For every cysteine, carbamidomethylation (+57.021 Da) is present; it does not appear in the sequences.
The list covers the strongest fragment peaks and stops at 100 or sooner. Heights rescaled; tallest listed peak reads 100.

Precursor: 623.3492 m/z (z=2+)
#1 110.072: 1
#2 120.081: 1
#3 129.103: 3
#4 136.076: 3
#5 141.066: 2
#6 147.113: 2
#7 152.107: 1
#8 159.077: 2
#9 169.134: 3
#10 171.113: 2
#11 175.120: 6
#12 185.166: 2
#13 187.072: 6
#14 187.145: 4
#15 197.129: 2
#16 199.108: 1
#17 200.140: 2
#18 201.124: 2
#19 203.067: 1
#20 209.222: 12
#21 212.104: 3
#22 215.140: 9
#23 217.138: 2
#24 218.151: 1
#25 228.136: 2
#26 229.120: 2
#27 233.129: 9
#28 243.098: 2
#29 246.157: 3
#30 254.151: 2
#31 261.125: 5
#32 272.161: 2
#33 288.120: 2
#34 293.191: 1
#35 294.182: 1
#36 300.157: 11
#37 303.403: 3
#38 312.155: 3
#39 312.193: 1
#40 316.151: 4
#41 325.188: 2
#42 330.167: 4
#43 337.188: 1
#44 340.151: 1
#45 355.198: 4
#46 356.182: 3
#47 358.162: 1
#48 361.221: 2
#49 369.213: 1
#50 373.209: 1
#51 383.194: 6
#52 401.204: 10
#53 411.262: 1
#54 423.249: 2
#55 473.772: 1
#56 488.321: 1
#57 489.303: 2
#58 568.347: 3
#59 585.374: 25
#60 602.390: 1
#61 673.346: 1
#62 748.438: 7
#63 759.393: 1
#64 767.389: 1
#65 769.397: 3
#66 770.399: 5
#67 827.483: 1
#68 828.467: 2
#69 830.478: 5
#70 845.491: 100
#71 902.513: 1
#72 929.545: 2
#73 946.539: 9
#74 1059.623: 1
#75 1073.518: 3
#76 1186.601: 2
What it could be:
1) ADLTPYPTIVR (99%)
Modified residues: none
Chemical formula: C57H92N14O17
Calculated monoisotopic mass: 1244.6765 Da
Cleavages seen: 7 of 10
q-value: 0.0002
Protein: Probable maleylacetoacetate isomerase 1 (GstZ1, Q9VHD3)
Residues whose order the peaks leave open: A1-D2, T8-V10
Fragment assignments:
175.120 y1
488.321 y4
585.374 y5
293.191 y5++
748.438 y6
845.491 y7
423.249 y7++
946.539 y8
473.772 y8++
1059.623 y9
187.072 b2
300.157 b3
401.204 b4
568.347 y5-NH3
827.483 y7-H2O
828.467 y7-NH3
383.194 b4-H2O
159.077 a2
272.161 a3
373.209 a4
171.113 internal TP-CO
187.145 internal LT-CO
197.129 internal LT-H2O
199.108 internal TP
201.124 internal DL-CO
215.140 internal LT
229.120 internal DL
233.129 internal PY-CO
261.125 internal PY
294.182 internal LTP-H2O
312.155 internal DLT-H2O
312.193 internal LTP
330.167 internal DLT
411.262 internal PTIV
136.076 Y immonium

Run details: The sample was obtained from Drosophila melanogaster. Peptides were produced with trypsin as the protease. How were the ions fragmented? By HCD.